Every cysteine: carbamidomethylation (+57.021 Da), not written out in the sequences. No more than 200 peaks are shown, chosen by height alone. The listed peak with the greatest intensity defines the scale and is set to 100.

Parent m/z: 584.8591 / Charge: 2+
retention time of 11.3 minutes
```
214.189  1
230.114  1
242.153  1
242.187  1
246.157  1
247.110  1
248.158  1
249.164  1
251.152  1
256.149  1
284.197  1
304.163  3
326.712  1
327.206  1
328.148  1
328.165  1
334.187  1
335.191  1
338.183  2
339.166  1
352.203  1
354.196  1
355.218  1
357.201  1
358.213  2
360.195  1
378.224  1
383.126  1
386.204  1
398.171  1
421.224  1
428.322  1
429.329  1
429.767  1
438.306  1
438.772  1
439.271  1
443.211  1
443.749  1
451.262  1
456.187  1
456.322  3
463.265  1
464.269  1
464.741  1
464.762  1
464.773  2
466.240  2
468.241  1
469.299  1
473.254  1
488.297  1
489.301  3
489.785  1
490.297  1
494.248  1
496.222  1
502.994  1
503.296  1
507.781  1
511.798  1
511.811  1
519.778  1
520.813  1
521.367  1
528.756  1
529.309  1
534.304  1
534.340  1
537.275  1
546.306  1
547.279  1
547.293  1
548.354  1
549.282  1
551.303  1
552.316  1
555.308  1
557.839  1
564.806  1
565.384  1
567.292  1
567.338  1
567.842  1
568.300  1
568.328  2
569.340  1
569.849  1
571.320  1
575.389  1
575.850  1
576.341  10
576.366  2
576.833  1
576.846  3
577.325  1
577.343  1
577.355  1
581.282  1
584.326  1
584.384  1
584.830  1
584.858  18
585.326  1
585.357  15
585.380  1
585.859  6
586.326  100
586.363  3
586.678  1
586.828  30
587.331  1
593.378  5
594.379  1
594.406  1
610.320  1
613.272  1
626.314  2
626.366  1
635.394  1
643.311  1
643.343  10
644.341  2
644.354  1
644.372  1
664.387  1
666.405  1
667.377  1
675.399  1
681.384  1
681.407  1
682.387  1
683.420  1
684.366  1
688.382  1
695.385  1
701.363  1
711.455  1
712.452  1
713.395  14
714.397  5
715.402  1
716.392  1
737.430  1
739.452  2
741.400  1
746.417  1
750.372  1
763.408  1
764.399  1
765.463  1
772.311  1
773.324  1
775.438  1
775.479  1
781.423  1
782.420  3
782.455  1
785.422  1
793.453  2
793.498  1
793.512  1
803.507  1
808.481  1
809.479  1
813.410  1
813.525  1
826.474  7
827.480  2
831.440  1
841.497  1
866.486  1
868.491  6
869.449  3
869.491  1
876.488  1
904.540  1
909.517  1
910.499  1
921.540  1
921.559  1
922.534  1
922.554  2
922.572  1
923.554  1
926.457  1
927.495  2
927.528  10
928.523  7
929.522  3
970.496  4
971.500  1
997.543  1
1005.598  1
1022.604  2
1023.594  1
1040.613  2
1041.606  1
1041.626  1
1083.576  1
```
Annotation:
214.189 → a2+
230.114 → int(QT)
242.153 → int(LQ)
242.187 → b2+
248.158 → y2+
251.152 → int(IH)
338.183 → int(IHS)
357.201 → y6++
358.213 → y3-H2O+
428.322 → a4+
438.306 → b4-H2O+
456.322 → b4+
464.269 → y8++
466.240 → int(HSLQ)
489.301 → y4+
503.296 → b9-NH3++
511.798 → b9++
520.813 → y9++
565.384 → a5+
575.850 → precursor-H2O++
576.341 → y5+
584.858 → precursor++
585.357 → precursor++ M+1
585.859 → precursor++ M+2
586.363 → precursor++ M+3
593.378 → b5+
594.379 → b5+ M+1
695.385 → y6-H2O+
713.395 → y6+
714.397 → y6+ M+1
715.402 → y6+ M+2
775.479 → b7-H2O+
793.498 → b7+
808.481 → y7-H2O+
809.479 → y7-H2O+ M+1
826.474 → y7+
827.480 → y7+ M+1
904.540 → b8-NH3+
909.517 → y8-H2O+
910.499 → y8-NH3+
921.559 → b8+
927.528 → y8+
1022.604 → b9+
1023.594 → y9-NH3+
1040.613 → y9+
Matches:
1. KLTIHSLQTK [0.99]
Modified residues: none | Formula: C52H93N15O15 | Calculated mass: 1167.6976 Da | Precursor mass error: +5.2 ppm | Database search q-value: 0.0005 | Precursor neutral mass: 1167.704 Da | Residues whose order the peaks leave open: none

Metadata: Taxon: Adineta vaga. Sample details: material: whole animal soluble protein extract. Digestion of the proteins employed trypsin. These spectra were measured on timsTOF Pro.